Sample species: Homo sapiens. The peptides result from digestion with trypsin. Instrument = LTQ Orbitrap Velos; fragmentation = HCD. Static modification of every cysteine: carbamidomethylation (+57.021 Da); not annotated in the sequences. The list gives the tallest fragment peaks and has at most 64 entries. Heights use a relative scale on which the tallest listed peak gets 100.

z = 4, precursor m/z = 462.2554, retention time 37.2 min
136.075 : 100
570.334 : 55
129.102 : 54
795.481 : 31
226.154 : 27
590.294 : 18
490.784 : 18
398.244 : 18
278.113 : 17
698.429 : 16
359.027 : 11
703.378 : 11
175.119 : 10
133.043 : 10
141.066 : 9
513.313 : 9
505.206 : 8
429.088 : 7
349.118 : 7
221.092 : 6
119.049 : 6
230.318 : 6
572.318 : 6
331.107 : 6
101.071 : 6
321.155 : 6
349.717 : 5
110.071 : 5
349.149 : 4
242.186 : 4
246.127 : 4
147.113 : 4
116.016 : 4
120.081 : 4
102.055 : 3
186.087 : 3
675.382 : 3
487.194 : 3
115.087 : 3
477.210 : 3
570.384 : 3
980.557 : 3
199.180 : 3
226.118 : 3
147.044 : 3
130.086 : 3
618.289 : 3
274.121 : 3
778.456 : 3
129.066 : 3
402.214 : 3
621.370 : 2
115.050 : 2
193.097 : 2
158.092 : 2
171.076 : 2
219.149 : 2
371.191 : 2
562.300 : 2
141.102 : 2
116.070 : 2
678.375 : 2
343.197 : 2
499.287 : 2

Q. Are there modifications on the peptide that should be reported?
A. No, there is none to report.

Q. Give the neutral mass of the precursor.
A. Computed: 1844.992 Da. Method: (m/z − 1.00728) × 4.

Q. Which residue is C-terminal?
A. The residue is arginine (R).

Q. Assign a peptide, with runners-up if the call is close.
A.
1. LKSTCIYGGAPKGPQIR: 0.99

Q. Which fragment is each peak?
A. 101.071 [immonium Q], 115.050 [int(GG)], 129.066 [int(GA)], 133.043 [immonium C(cam)], 136.075 [immonium Y], 158.092 [y1-NH3], 175.119 [y1], 186.087 [int(GGA)], 193.097 [int(YG-CO)], 221.092 [int(YG)], 226.118 [int(PQ)], 226.154 [int(PK)], 242.186 [b2], 246.127 [int(CI-CO)], 274.121 [int(CI)], 278.113 [int(YGG)], 331.107 [int(STC-H2O)], 349.118 [int(STC)], 349.149 [int(YGGA)], 349.717 [y6^2], 398.244 [y7^2], 477.210 [int(KSTC)], 490.784 [y10^2], 513.313 [y4], 562.300 [a5], 570.334 [y5], 572.318 [y11^2], 590.294 [b5], 621.370 [int(PKGPQI)], 675.382 [a6], 698.429 [y6], 703.378 [b6], 778.456 [y7-NH3], 795.481 [y7], 980.557 [y10]

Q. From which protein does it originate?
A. Probable ATP-dependent RNA helicase DDX5 (DDX5, P17844), residues 196 to 212 (other genes whose proteins hold it: 1).

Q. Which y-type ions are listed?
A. y1, y4, y5, y6, y7, y10 and y11.

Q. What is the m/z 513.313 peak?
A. Identity of m/z 513.313: y4 - the last 4 residues (PQIR), charge 1+.